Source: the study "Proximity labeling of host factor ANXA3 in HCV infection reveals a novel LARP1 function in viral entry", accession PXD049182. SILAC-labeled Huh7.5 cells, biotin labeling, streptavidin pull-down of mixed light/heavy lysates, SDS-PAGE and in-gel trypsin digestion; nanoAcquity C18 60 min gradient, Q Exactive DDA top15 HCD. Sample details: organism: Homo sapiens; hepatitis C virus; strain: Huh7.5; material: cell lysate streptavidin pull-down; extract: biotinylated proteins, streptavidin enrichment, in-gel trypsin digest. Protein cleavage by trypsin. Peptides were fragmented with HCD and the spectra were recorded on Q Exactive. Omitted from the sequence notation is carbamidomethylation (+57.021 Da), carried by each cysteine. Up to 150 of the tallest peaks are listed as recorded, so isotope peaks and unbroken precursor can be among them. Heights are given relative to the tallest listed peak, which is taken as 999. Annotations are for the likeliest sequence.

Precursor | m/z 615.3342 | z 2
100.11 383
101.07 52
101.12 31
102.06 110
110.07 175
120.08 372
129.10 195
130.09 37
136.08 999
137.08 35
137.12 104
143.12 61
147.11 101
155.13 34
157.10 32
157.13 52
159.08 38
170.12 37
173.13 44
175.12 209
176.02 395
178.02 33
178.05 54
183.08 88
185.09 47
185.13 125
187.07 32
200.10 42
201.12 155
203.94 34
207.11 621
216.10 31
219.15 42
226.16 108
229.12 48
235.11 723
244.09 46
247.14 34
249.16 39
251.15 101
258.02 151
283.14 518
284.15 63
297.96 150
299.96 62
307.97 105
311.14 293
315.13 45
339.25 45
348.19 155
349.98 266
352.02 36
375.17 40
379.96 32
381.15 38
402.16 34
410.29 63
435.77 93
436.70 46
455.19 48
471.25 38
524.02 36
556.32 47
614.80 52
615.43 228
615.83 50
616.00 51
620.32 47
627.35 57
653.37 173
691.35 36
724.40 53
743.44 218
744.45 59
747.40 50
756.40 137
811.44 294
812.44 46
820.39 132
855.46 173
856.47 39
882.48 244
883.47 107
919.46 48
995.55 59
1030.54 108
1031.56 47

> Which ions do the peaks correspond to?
[(155.13, "y1 +K(+8.01)"), (226.16, "y2 +A"), (339.25, "y3 +L"), (410.29, "y4 +A"), (653.37, "y7 +GAD"), (724.40, "y8 +A"), (811.44, "y9 +S"), (882.48, "y10 +A"), (995.55, "y11 +I"), (235.11, "b2 +AY"), (348.19, "b3 +I"), (820.39, "b9"), (137.12, "y1-H2O"), (207.11, "a2"), (200.10, "internal AGA"), (216.10, "internal SAG"), (244.09, "internal GAD"), (315.13, "internal AGAD"), (136.08, "Imm-Y"), (137.08, "Imm-Y+i"), (812.44, "y9+i")]

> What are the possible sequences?
AYIASAGADALAK(+8.01) (confident, 99%)

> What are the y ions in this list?
y1, y2, y3, y4, y7, y8, y9, y10 and y11.

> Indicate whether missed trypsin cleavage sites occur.
Zero.

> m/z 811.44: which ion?
The ion observed at m/z 811.44 is y9. It represents the last 9 residues (SAGADALAK), charge 1+.